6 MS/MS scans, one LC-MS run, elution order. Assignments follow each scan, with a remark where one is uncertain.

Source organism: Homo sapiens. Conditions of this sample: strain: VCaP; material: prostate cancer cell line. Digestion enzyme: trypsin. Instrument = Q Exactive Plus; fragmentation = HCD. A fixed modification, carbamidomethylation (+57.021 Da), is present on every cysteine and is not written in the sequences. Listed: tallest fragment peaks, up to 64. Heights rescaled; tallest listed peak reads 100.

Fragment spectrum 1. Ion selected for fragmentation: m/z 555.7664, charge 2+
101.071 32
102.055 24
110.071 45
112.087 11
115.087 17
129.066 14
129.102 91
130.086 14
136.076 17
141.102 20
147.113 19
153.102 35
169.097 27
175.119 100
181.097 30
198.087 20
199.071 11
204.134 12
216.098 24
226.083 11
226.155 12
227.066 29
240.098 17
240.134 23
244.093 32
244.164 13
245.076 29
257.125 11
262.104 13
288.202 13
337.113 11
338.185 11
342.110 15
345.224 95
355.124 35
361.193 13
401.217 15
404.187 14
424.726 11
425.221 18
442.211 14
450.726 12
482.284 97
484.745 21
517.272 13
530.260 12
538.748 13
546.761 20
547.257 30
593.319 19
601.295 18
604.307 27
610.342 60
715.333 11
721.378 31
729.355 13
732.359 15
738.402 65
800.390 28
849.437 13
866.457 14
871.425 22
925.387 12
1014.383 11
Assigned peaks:
- y1 +R, 175.119
- y2 +L, 288.202
- y3 +G, 345.224
- y4 +H, 482.284
- y5 +Q, 610.342
- y6 +Q, 738.402
- y7 +Q, 866.457
- b2 +(fo)-ES, 245.076
- y5-NH3, 593.319
- y6-NH3, 721.378
- y6-NH3++, 361.193
- y7-NH3, 849.437
- y7-NH3++, 425.221
- b2-H2O, 227.066
- b3-H2O, 355.124
- p-H2O++, 546.761
- p-NH3++, 547.257
- SQ-H2O internal, 198.087
- SQ internal, 216.098
- QQ internal, 257.125
- imm(Q), 101.071
- imm(E), 102.055
- imm(H), 110.071
- imm(R-NH3), 112.087
Likeliest peptide: (fo)-ESQQQHGLR, very likely
Modifications: formylation on the N-terminus

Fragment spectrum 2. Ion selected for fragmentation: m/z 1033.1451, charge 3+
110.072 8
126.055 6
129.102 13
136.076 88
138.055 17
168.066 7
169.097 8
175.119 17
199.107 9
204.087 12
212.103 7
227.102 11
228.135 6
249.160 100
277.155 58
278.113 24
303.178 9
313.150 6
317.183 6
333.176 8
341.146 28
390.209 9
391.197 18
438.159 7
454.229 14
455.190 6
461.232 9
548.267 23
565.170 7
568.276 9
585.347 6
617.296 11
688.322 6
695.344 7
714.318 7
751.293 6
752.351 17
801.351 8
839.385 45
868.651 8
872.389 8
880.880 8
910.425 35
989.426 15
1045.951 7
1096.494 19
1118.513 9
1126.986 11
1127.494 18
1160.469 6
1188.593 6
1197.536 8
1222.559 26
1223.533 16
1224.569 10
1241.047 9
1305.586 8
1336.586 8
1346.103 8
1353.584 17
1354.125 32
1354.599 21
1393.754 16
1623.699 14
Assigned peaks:
- y3 +GEK, 333.176
- y4 +Q, 461.232
- y5 +S, 548.267
- y6 +F, 695.344
- y7 +G, 752.351
- y8 +S, 839.385
- y9 +A, 910.425
- y10 +W, 1096.494
- y20++, 989.426
- y21++ +L, 1045.951
- y22++ +Y, 1127.494
- y24++ +NI, 1241.047
- y25++ +E, 1305.586
- y26++ +P, 1354.125
- b2 +LY, 277.155
- b3 +N, 391.197
- b5 +PE, 617.296
- y1-H2O, 129.102
- y18-H2O++, 872.389
- b6-NH3, 714.318
- a2, 249.160
- PE-CO internal, 199.107
- NP internal, 212.103
- PE internal, 227.102
- NI internal, 228.135
- YN internal, 278.113
- NPE internal, 341.146
- PENI internal, 454.229
- NPEN internal, 455.190
- imm(H), 110.072
- imm(Y), 136.076
Likeliest peptide: LYNPENIYLSEHGGGAGNN(deam)WASGFSQGEK, long shot; else LYNPENIYLSEHGGGAGN(deam)NWASGFSQGEK, long shot; else LYNPENIYLSEHGGGAGNNWASGFSQGEK picked at isotope +1, long shot

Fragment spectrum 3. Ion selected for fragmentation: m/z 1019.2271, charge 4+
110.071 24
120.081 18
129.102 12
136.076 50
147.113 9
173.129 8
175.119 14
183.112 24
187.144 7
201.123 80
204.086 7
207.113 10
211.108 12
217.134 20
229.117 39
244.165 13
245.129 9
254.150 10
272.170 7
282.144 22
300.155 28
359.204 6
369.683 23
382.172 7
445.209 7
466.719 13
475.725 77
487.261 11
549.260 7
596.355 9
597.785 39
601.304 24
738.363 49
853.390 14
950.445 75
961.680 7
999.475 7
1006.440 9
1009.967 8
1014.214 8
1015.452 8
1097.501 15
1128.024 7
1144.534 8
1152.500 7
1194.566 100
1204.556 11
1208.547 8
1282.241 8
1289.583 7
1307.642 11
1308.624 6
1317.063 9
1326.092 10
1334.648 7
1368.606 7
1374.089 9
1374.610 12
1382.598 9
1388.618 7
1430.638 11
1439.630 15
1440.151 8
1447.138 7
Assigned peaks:
- y1 +R, 175.119
- y2 +P, 272.170
- y3 +S, 359.204
- y4 +Q, 487.261
- y5 +N, 601.304
- y6 +H, 738.363
- y6++, 369.683
- y7 +D, 853.390
- y8 +P, 950.445
- y8++, 475.725
- y9 +F, 1097.501
- y9++, 549.260
- y10 +P, 1194.566
- y10++, 597.785
- y11 +I, 1307.642
- y8-H2O++, 466.719
- SI-CO internal, 173.129
- SI-H2O internal, 183.112
- SI internal, 201.123
- PF-CO internal, 217.134
- PF internal, 245.129
- PSM(ox)I internal, 445.209
- imm(H), 110.071
- imm(F), 120.081
- imm(Y), 136.076
Likeliest peptide: VAYCSTYTHCEIHPSM(ox)ILGVCASIIPFPDHNQSPR, very likely
Modifications: oxidation on M16 | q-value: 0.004

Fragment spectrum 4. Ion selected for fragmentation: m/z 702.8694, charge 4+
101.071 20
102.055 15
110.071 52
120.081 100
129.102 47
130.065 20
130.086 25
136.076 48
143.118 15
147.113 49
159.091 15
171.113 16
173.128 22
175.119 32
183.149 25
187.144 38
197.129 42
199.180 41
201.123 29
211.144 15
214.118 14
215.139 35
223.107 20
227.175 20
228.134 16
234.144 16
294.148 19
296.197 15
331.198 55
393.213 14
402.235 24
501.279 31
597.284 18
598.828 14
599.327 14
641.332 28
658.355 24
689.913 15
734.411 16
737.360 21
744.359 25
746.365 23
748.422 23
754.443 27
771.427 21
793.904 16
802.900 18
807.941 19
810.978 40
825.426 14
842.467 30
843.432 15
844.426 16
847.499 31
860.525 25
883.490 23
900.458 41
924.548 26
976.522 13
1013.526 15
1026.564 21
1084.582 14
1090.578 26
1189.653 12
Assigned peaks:
- y1 +K, 147.113
- y2 +S, 234.144
- y3 +P, 331.198
- y4 +A, 402.235
- y6 +QQ, 658.355
- y7 +I, 771.427
- y8 +A, 842.467
- b13++, 746.365
- b14++ +L, 802.900
- y1-H2O, 129.102
- y1-NH3, 130.086
- y6-NH3, 641.332
- b13-H2O++, 737.360
- b14-H2O++, 793.904
- a2, 223.107
- imm(Q), 101.071
- imm(H), 110.071
- imm(Y), 136.076
Likeliest peptide: SYPHAKPPYSYISLITM(ox)AIQQAPSK picked at isotope +1, very likely
Modifications: oxidation on M17 | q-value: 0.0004

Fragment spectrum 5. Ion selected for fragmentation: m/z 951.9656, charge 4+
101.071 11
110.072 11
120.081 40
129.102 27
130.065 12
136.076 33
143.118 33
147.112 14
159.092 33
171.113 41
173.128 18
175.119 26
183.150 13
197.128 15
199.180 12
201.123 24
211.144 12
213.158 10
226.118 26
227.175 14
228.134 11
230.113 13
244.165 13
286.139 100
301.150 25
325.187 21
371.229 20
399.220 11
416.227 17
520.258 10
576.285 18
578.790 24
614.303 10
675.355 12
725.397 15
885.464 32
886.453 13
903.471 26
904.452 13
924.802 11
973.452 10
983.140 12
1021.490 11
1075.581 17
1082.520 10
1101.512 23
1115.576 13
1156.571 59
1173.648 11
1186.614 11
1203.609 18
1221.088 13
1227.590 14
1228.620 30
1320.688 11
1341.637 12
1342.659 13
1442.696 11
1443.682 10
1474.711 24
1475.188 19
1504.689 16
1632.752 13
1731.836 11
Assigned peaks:
- y1 +R, 175.119
- y4 +HTY, 576.285
- y5 +V, 675.355
- y7 +EV, 903.471
- y10 +SNV, 1203.609
- y25++, 1474.711
- b2 +IS, 201.123
- b31+++, 1156.571
- y7-H2O, 885.464
- y7-NH3, 886.453
- b26-H2O++, 1442.696
- a2, 173.128
- TQA internal, 301.150
- imm(Q), 101.071
- imm(H), 110.072
- imm(F), 120.081
- imm(Y), 136.076
- imm(W), 159.092
Likeliest peptide: ISGWTQALPDMVVSHLFGKEEM(ox)Q(deam)SNVEVVHTYR, long shot; else ISGWTQALPDM(ox)VVSHLFGKEEMQ(deam)SNVEVVHTYR, long shot; else ISGWTQALPDMVVSHLFGKEEM(ox)QSNVEVVHTYR picked at isotope +1, long shot; else ISGWTQ(deam)ALPDMVVSHLFGKEEM(ox)QSNVEVVHTYR, long shot

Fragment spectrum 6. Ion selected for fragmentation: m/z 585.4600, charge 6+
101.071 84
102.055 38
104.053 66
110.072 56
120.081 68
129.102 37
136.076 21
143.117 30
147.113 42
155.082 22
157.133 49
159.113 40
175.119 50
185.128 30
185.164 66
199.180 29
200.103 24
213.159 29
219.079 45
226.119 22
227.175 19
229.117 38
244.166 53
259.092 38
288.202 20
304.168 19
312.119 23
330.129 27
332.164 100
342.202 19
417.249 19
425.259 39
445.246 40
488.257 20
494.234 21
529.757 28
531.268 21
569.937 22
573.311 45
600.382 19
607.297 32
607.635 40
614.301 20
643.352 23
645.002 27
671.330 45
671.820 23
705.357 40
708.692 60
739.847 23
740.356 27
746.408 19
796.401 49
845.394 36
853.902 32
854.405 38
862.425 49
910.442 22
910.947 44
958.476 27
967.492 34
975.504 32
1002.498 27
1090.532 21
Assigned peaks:
- y1 +R, 175.119
- y2 +L, 288.202
- y3 +H, 425.259
- y7, 862.425
- y8 +L, 975.504
- y8++, 488.257
- y9 +D, 1090.532
- y10++ +H, 614.301
- y11++ +N, 671.330
- y12++ +H, 739.847
- y13++ +L, 796.401
- y13+++, 531.268
- y14++ +D, 853.902
- y15++ +I, 910.442
- y15+++, 607.297
- y16+++ +L, 645.002
- y17++ +A, 1002.498
- b2 +M(ox)A, 219.079
- b3 +L, 332.164
- b4 +I, 445.246
- b5 +Q, 573.311
- y7-NH3, 845.394
- y8-NH3, 958.476
- b2-CH4SO, 155.082
- a3, 304.168
- a4, 417.249
- AL-CO internal, 157.133
- AL internal, 185.128
- LI-CO internal, 199.180
- QA internal, 200.103
- LI internal, 227.175
- VE internal, 229.117
- EE internal, 259.092
- EEA-H2O internal, 312.119
- EEA internal, 330.129
- LID internal, 342.202
- imm(Q), 101.071
- imm(E), 102.055
- imm(M), 104.053
- imm(H), 110.072
- y15+++ M+1, 607.635
- y14++ M+1, 854.405
- y15++ M+1, 910.947
Likeliest peptide: M(ox)ALIQMGSVEEAVQALIDLHNHDLGENHHLR picked at isotope +1, toss-up; else M(ox)ALIQMGSVEEAVQALIDLHN(deam)HDLGENHHLR, long shot; else M(ox)ALIQMGSVEEAVQ(deam)ALIDLHNHDLGENHHLR, long shot